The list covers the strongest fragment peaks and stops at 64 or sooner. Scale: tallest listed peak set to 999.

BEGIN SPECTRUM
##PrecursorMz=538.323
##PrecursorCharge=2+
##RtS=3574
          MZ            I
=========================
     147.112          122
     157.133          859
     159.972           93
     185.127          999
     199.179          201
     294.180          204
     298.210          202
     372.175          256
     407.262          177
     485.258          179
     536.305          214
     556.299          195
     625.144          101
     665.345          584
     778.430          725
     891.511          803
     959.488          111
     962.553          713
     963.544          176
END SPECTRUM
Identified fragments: 147.112 = y1, 294.180 = y2, 407.262 = y3, 536.305 = y4, 665.345 = y5, 778.430 = y6, 891.511 = y7, 962.553 = y8, 185.127 = b2, 298.210 = b3, 157.133 = a2, 372.175 = int(IEE), 485.258 = int(LIEE)
First choice: IALIEEIFK, confident
Calculated mass: 1074.6325 Da
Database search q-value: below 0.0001
Protein match: tRNA/rRNA methyltransferase SpoU type domain-containing protein (CELE_T14B4.1, Q22484)
Protein positions: 755-763
Measured neutral mass: 1074.631 Da

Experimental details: The analysed material came from Caenorhabditis elegans. Recorded for this sample: material: embryos; treatment: heat stress (26 °C); extract: GFP-Trap immunoprecipitation. The peptides come from proteins digested with trypsin. The measurements used Orbitrap Exploris 480 as the mass spectrometer and HCD for fragmentation.